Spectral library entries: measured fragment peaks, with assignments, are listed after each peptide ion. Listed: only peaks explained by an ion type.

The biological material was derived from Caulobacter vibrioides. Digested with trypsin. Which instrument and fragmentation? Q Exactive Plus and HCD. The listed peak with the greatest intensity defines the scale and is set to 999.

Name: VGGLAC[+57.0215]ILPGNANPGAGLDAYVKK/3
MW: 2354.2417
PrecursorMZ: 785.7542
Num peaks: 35
214.118 429 b3
228.134 227 internal GGL
232.074 232 internal AC[+57.0215]
242.149 50 internal GLA
246.127 205 internal C[+57.0215]I-CO
269.125 310 internal PGN
274.121 255 internal C[+57.0215]I
275.208 113 y2
299.171 274 internal GGLA
299.208 411 a4
327.204 104 b4
340.163 327 internal PGNA
345.160 275 internal LAC[+57.0215]
370.244 100 a5
374.275 56 y3
387.206 92 internal C[+57.0215]IL
396.223 265 internal PGAGL
398.238 94 b5
454.204 526 internal PGNAN
511.251 94 internal PGAGLD
558.267 77 b6
559.815 596 y11++
608.379 81 y5
671.354 314 b7
723.402 63 y6
777.899 218 y16-NH3++
834.447 64 y17-NH3++
842.953 371 y17++
893.506 302 y8
964.551 74 y9
1021.562 261 y10
1118.617 999 y11
1232.655 82 y12
1554.781 73 y16-NH3
1571.813 253 y16
How sure: almost certain

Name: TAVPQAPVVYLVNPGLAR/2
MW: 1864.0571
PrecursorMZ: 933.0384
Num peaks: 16
169.097 96 internal AP
173.092 222 b2
226.118 598 internal PQ
297.156 687 internal PQA
311.171 90 internal VNP
513.313 124 y5
568.305 93 b6
627.356 105 y6
726.423 112 y7
797.457 252 y15++
839.501 87 y8
1002.563 337 y9
1101.637 103 y10
1297.760 999 y12
1368.797 216 y13
1593.918 199 y15
How sure: almost certain

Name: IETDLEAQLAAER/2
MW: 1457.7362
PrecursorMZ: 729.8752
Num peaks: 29
102.055 31 imm(E)
175.119 221 y1
215.139 821 a2
217.082 120 internal TD
229.118 40 internal DL
243.134 999 b2
304.160 48 y2
328.115 54 internal ETD-H2O
330.164 109 internal TDL
344.179 120 b3
346.125 107 internal ETD
375.198 159 y3
441.200 135 b4-H2O
446.235 289 y4
459.210 156 b4
544.299 35 a5
559.319 283 y5
572.293 39 b5
687.379 290 y6
701.338 48 b6
758.414 787 y7
869.458 38 y8-H2O
887.456 747 y8
1000.535 311 y9
1115.564 313 y10
1216.620 648 y11
1327.654 46 y12-H2O
1328.638 47 y12-NH3
1345.636 134 y12
How sure: almost certain